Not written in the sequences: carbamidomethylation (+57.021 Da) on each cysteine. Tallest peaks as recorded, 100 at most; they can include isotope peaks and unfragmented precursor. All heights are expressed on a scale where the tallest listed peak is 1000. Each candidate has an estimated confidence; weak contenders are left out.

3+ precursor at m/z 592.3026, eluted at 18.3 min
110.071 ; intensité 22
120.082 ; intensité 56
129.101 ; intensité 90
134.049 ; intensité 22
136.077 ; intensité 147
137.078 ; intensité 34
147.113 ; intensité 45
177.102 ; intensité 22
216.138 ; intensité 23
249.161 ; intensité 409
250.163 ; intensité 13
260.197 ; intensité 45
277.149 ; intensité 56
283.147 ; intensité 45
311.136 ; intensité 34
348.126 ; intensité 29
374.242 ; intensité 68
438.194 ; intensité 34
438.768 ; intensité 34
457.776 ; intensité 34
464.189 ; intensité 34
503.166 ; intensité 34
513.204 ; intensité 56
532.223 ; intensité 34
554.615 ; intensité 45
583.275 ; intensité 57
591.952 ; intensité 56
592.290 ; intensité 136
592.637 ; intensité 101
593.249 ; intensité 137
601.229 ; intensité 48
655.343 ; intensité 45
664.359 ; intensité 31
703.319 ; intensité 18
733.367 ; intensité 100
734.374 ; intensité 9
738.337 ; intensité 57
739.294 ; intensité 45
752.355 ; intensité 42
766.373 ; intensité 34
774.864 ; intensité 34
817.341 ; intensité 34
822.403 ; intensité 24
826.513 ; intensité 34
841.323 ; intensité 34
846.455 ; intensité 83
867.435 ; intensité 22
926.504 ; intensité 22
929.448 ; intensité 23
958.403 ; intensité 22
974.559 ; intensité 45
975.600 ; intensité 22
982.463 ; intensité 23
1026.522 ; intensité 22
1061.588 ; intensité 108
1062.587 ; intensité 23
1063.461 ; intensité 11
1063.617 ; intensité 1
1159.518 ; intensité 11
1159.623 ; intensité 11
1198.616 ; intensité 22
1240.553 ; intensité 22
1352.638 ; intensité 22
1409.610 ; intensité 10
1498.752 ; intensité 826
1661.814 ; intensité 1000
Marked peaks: 110.071 is immonium H | 129.101 is y1-H2O | 136.077 is immonium Y | 147.113 is y1 | 249.161 is a2 | 250.163 is a2 isotope | 260.197 is y2 | 277.149 is b2 | 374.242 is y3 | 655.343 is y11-NH3(2+) | 733.367 is y6 | 734.374 is y6 isotope | 822.403 is y14-H2O(2+) | 846.455 is y7 | 929.448 is b8 | 974.559 is y8 | 1061.588 is y9 | 1062.587 is y9 isotope | 1498.752 is y13 | 1661.814 is y14
Possible peptides:
#1 IYGDQHSKITEENIK	confident
Molecular formula: C77H123N21O27; Calculated mass: 1773.8897 Da; Error: -2.1 ppm; Cleavages seen: 9 of 14; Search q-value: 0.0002; Protein match: Lipoxygenase (E6C27_scaffold385G00600, A0A5A7U185); Residues: 415-429; Taxon: Cucumis melo; Observed mass: 1773.886 Da

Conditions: Sampled organism(s): Cucumis melo var. momordica. Proteolysis was carried out with trypsin. Measurements were performed with TripleTOF 5600 as the instrument.